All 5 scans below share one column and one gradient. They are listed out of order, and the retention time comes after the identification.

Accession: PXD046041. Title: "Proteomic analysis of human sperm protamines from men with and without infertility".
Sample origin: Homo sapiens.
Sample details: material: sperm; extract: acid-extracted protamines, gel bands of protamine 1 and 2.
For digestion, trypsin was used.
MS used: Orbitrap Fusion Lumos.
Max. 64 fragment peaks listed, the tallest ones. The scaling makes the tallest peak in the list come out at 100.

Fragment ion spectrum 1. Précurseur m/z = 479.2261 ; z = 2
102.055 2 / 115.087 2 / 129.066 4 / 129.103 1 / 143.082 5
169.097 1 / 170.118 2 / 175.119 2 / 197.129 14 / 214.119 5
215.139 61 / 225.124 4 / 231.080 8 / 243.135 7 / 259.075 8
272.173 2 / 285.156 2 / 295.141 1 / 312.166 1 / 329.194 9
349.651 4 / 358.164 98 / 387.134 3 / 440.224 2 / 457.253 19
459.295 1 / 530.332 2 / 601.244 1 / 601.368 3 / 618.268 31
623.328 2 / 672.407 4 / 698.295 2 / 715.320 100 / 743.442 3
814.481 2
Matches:
1. EIPC[Carbamidomethyl]Q[Deamidated]GPR, 99%
Peaks accounted for:
102.055 2 (a(1)) / 115.087 2 (?) / 129.066 4 (?) / 129.103 1 (?) / 143.082 5 (?)
169.097 1 (?) / 170.118 2 (?) / 175.119 2 (y(1)) / 197.129 14 (?) / 214.119 5 (?)
215.139 61 (a(2)) / 225.124 4 (b(2)-H2O) / 231.080 8 (?) / 243.135 7 (b(2)) / 259.075 8 (?)
272.173 2 (y(2)) / 285.156 2 (?) / 295.141 1 (?) / 312.166 1 (y(3)-NH3) / 329.194 9 (y(3))
349.651 4 (y(6)-NH3 2+) / 358.164 98 (y(6) 2+) / 387.134 3 (PC[Carbamidomethyl]Q[Deamidated] internal) / 440.224 2 (y(4)-H2O) / 457.253 19 (?)
459.295 1 (?) / 530.332 2 (?) / 601.244 1 (y(5)-NH3) / 601.368 3 (?) / 618.268 31 (y(5))
623.328 2 (?) / 672.407 4 (?) / 698.295 2 (y(6)-NH3) / 715.320 100 (y(6)) / 743.442 3 (?)
814.481 2 (?)
RT: 13.9 min

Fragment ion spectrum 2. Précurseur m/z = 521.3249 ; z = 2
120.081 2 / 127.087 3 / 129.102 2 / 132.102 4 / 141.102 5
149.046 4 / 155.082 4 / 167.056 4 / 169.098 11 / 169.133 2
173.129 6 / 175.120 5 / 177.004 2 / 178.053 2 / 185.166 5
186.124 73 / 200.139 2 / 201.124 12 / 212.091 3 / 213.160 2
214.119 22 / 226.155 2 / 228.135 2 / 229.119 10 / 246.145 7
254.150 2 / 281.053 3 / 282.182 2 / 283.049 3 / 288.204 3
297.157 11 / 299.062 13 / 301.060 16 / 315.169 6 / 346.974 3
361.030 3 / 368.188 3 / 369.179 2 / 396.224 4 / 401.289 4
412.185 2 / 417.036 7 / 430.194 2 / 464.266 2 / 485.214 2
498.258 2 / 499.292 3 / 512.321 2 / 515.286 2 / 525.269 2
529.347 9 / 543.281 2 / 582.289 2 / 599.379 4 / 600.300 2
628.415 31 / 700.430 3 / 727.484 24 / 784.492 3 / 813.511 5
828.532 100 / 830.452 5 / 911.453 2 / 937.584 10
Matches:
1. NVTVVQLLR, 99%
Peaks accounted for:
120.081 2 (?) / 127.087 3 (?) / 129.102 2 (?) / 132.102 4 (?) / 141.102 5 (?)
149.046 4 (?) / 155.082 4 (?) / 167.056 4 (?) / 169.098 11 (?) / 169.133 2 (?)
173.129 6 (VT-CO internal) / 175.120 5 (y(1)) / 177.004 2 (?) / 178.053 2 (?) / 185.166 5 (?)
186.124 73 (a(2)) / 200.139 2 (VQ-CO internal) / 201.124 12 (VT internal) / 212.091 3 (?) / 213.160 2 (?)
214.119 22 (b(2)) / 226.155 2 (?) / 228.135 2 (VQ internal) / 229.119 10 (?) / 246.145 7 (?)
254.150 2 (?) / 281.053 3 (?) / 282.182 2 (?) / 283.049 3 (?) / 288.204 3 (y(2))
297.157 11 (b(3)-H2O) / 299.062 13 (?) / 301.060 16 (?) / 315.169 6 (b(3)) / 346.974 3 (?)
361.030 3 (?) / 368.188 3 (?) / 369.179 2 (?) / 396.224 4 (b(4)-H2O) / 401.289 4 (y(3))
412.185 2 (?) / 417.036 7 (?) / 430.194 2 (?) / 464.266 2 (?) / 485.214 2 (?)
498.258 2 (?) / 499.292 3 (?) / 512.321 2 (precursor-H2O 2+) / 515.286 2 (?) / 525.269 2 (?)
529.347 9 (y(4)) / 543.281 2 (?) / 582.289 2 (?) / 599.379 4 (?) / 600.300 2 (?)
628.415 31 (y(5)) / 700.430 3 (?) / 727.484 24 (y(6)) / 784.492 3 (?) / 813.511 5 (?)
828.532 100 (y(7)) / 830.452 5 (?) / 911.453 2 (?) / 937.584 10 (?)
RT: 22.2 min

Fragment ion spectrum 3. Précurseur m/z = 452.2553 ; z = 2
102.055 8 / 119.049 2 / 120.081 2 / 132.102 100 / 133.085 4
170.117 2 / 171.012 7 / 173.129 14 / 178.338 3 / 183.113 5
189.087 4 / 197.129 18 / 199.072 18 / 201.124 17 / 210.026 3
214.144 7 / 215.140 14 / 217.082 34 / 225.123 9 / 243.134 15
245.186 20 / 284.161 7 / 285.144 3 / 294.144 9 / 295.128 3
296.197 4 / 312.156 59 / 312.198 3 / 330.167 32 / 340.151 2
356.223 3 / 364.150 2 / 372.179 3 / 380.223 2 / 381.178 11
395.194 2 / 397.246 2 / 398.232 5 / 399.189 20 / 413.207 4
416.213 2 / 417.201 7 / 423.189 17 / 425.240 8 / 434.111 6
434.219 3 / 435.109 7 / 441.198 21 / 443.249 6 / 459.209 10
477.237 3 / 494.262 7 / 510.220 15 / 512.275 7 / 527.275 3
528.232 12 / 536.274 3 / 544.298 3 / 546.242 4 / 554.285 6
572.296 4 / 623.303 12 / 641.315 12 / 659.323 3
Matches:
1. ELSELSLL, 99%
Peaks accounted for:
102.055 8 (a(1)) / 119.049 2 (?) / 120.081 2 (?) / 132.102 100 (y(1)) / 133.085 4 (?)
170.117 2 (?) / 171.012 7 (?) / 173.129 14 (LS-CO internal) / 178.338 3 (?) / 183.113 5 (LS-H2O internal)
189.087 4 (SE-CO internal) / 197.129 18 (?) / 199.072 18 (SE-H2O internal) / 201.124 17 (LS internal) / 210.026 3 (?)
214.144 7 (?) / 215.140 14 (a(2)) / 217.082 34 (SE internal) / 225.123 9 (b(2)-H2O) / 243.134 15 (b(2))
245.186 20 (y(2)) / 284.161 7 (?) / 285.144 3 (?) / 294.144 9 (?) / 295.128 3 (?)
296.197 4 (?) / 312.156 59 (b(3)-H2O) / 312.198 3 (?) / 330.167 32 (b(3)) / 340.151 2 (?)
356.223 3 (?) / 364.150 2 (?) / 372.179 3 (?) / 380.223 2 (?) / 381.178 11 (?)
395.194 2 (?) / 397.246 2 (?) / 398.232 5 (?) / 399.189 20 (?) / 413.207 4 (?)
416.213 2 (?) / 417.201 7 (SELS internal) / 423.189 17 (?) / 425.240 8 (?) / 434.111 6 (?)
434.219 3 (?) / 435.109 7 (?) / 441.198 21 (b(4)-H2O) / 443.249 6 (precursor-H2O 2+) / 459.209 10 (b(4))
477.237 3 (?) / 494.262 7 (?) / 510.220 15 (?) / 512.275 7 (?) / 527.275 3 (?)
528.232 12 (?) / 536.274 3 (?) / 544.298 3 (a(5)) / 546.242 4 (?) / 554.285 6 (b(5)-H2O)
572.296 4 (b(5)) / 623.303 12 (?) / 641.315 12 (b(6)-H2O) / 659.323 3 (b(6))
RT: 24.6 min

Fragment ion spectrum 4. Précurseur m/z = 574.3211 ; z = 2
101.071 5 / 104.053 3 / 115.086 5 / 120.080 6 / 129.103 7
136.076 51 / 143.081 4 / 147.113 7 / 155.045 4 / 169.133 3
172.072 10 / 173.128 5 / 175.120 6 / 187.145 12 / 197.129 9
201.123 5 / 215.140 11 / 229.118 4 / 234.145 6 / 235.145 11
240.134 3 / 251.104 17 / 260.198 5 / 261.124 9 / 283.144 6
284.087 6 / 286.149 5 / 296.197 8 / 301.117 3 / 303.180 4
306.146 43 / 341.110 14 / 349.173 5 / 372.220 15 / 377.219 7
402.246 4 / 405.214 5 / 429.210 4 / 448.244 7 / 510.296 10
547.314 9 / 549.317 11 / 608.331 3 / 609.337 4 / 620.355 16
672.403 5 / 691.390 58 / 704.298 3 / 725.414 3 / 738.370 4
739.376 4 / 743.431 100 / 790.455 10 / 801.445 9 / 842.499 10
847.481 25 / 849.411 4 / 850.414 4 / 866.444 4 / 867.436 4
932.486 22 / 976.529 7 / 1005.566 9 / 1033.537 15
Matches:
1. AAYVPVVVDSK, 99%
Peaks accounted for:
101.071 5 (?) / 104.053 3 (?) / 115.086 5 (a(2)) / 120.080 6 (?) / 129.103 7 (y(1)-H2O)
136.076 51 (immonium Y) / 143.081 4 (b(2)) / 147.113 7 (y(1)) / 155.045 4 (?) / 169.133 3 (VP-CO internal)
172.072 10 (?) / 173.128 5 (?) / 175.120 6 (?) / 187.145 12 (?) / 197.129 9 (VP internal)
201.123 5 (?) / 215.140 11 (?) / 229.118 4 (?) / 234.145 6 (y(2)) / 235.145 11 (?)
240.134 3 (?) / 251.104 17 (?) / 260.198 5 (?) / 261.124 9 (?) / 283.144 6 (?)
284.087 6 (?) / 286.149 5 (?) / 296.197 8 (VPV internal) / 301.117 3 (?) / 303.180 4 (?)
306.146 43 (b(3)) / 341.110 14 (?) / 349.173 5 (y(3)) / 372.220 15 (y(7) 2+) / 377.219 7 (a(4))
402.246 4 (?) / 405.214 5 (b(4)) / 429.210 4 (?) / 448.244 7 (y(4)) / 510.296 10 (PVVVD internal)
547.314 9 (y(5)) / 549.317 11 (?) / 608.331 3 (?) / 609.337 4 (?) / 620.355 16 (?)
672.403 5 (?) / 691.390 58 (?) / 704.298 3 (?) / 725.414 3 (y(7)-H2O) / 738.370 4 (?)
739.376 4 (?) / 743.431 100 (y(7)) / 790.455 10 (?) / 801.445 9 (?) / 842.499 10 (y(8))
847.481 25 (?) / 849.411 4 (?) / 850.414 4 (?) / 866.444 4 (?) / 867.436 4 (?)
932.486 22 (?) / 976.529 7 (?) / 1005.566 9 (y(9)) / 1033.537 15 (?)
RT: 18.9 min

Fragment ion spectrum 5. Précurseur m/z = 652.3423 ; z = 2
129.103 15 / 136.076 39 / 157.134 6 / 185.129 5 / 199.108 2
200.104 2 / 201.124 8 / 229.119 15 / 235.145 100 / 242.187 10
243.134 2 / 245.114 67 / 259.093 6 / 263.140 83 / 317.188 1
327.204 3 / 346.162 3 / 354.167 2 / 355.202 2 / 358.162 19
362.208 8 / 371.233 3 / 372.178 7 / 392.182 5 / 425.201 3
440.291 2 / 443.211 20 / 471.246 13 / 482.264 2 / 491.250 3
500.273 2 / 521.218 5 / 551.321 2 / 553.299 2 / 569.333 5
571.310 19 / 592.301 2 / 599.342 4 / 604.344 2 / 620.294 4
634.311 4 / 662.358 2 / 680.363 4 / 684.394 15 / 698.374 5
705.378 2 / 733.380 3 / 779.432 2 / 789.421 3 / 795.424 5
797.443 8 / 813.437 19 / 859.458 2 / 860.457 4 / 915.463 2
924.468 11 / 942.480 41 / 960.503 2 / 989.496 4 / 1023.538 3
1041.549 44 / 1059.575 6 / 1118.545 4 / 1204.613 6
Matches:
1. VYVEELKPTPE, 99%
Peaks accounted for:
129.103 15 (?) / 136.076 39 (immonium Y) / 157.134 6 (?) / 185.129 5 (?) / 199.108 2 (PT internal)
200.104 2 (?) / 201.124 8 (VE-CO internal) / 229.119 15 (VE internal) / 235.145 100 (a(2)) / 242.187 10 (LK internal)
243.134 2 (EL internal) / 245.114 67 (y(2)) / 259.093 6 (EE internal) / 263.140 83 (b(2)) / 317.188 1 (?)
327.204 3 (KPT internal) / 346.162 3 (y(3)) / 354.167 2 (EEL-H2O internal) / 355.202 2 (?) / 358.162 19 (VEE internal)
362.208 8 (b(3)) / 371.233 3 (ELK internal) / 372.178 7 (EEL internal) / 392.182 5 (YVE internal) / 425.201 3 (y(4)-H2O)
440.291 2 (LKPT internal) / 443.211 20 (y(4)) / 471.246 13 (VEEL internal) / 482.264 2 (?) / 491.250 3 (b(4))
500.273 2 (EELK internal) / 521.218 5 (?) / 551.321 2 (?) / 553.299 2 (y(5)-H2O) / 569.333 5 (?)
571.310 19 (y(5)) / 592.301 2 (a(5)) / 599.342 4 (?) / 604.344 2 (?) / 620.294 4 (b(5))
634.311 4 (?) / 662.358 2 (?) / 680.363 4 (?) / 684.394 15 (y(6)) / 698.374 5 (?)
705.378 2 (?) / 733.380 3 (b(6)) / 779.432 2 (?) / 789.421 3 (?) / 795.424 5 (y(7)-H2O)
797.443 8 (?) / 813.437 19 (y(7)) / 859.458 2 (?) / 860.457 4 (?) / 915.463 2 (?)
924.468 11 (y(8)-H2O) / 942.480 41 (y(8)) / 960.503 2 (?) / 989.496 4 (?) / 1023.538 3 (y(9)-H2O)
1041.549 44 (y(9)) / 1059.575 6 (b(9)) / 1118.545 4 (?) / 1204.613 6 (y(10))
RT: 19.0 min